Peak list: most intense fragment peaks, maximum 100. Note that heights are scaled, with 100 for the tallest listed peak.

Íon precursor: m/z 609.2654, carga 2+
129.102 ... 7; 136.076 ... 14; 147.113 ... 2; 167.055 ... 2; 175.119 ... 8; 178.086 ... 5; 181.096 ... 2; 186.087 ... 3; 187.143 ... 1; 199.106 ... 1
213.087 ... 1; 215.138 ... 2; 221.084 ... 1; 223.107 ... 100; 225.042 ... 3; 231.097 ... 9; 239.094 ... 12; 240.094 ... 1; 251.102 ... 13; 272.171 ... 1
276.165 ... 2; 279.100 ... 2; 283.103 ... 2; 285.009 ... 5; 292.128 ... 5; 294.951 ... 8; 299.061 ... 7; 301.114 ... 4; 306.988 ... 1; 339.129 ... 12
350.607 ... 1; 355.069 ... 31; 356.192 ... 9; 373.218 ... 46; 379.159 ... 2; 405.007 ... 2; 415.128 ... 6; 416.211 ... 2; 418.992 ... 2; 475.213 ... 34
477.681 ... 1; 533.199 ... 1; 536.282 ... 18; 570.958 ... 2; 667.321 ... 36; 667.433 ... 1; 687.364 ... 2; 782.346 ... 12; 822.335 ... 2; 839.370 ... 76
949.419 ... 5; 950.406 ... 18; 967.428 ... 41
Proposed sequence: SYQGDMYPTR 0.99
Modifications: none
Calculated mass: 1216.5183 Da
Error: -1.7 ppm
Explained intensity: 77%
Bonds covered: 8 of 9
From protein: G-protein coupled receptor family C group 5 member C (GPRC5C, Q9NQ84)
Species: Homo sapiens
Neutral mass: 1216.516 Da
Ions assigned: y1+ +R = 175.119, y2+ +T = 276.165, y3+ +P = 373.218, y4+ +Y = 536.282, y5+ +M = 667.321, y6+ +D = 782.346, y7+ +G = 839.370, y8+ +Q = 967.428, b2+ +SY = 251.102, b3+ +Q = 379.159, y3-NH3+ = 356.192, y7-NH3+ = 822.335, y8-H2O+ = 949.419, y8-NH3+ = 950.406, y8-H2O++ = 475.213, b5-H2O+ = 533.199, a2+ = 223.107, int. PT-H2O = 181.096, int. QG = 186.087, int. PT = 199.106, int. YQ = 292.128, int. QGD = 301.114, immonium Y = 136.076

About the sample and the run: The specimen is from Homo sapiens. Fragmented by HCD.